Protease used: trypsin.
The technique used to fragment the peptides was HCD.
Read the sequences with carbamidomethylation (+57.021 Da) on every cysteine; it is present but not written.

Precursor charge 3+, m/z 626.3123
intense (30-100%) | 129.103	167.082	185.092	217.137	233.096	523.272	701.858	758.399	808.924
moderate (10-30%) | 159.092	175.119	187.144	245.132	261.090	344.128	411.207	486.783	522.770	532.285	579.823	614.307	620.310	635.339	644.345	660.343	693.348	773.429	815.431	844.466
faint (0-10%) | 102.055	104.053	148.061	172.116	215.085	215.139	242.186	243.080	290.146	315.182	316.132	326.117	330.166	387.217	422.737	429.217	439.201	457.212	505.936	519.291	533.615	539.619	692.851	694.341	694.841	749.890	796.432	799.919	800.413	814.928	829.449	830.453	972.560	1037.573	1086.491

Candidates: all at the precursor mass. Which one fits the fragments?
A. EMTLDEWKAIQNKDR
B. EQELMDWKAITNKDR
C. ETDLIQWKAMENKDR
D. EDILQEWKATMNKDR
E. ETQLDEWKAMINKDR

A; EMTLDEWKAIQNKDR.

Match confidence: 0.99
Matched peaks:
102.055 a1
104.053 Imm-M
159.092 Imm-W
175.119 y1
187.144 int. TL-28
215.139 int. TL
233.096 a2
243.080 b2-18
261.090 b2
290.146 y2
315.182 int. WK
316.132 int. EW
330.166 int. TLD
344.128 b3-18
387.217 y6^2+
422.737 y7^2+
457.212 b4-18
486.783 y8^2+
505.936 y12^3+
532.285 y4
539.619 y13^3+
579.823 y9^2+
620.310 precursor-18^3+
635.339 y10-18^2+
644.345 y10^2+
660.343 y5
692.851 y11-18^2+
693.348 y11-17^2+
701.858 y11^2+
749.890 y12-17^2+
758.399 y12^2+
773.429 y6
799.919 y13-18^2+
800.413 y13-17^2+
808.924 y13^2+
844.466 y7
972.560 y8
1086.491 b9-18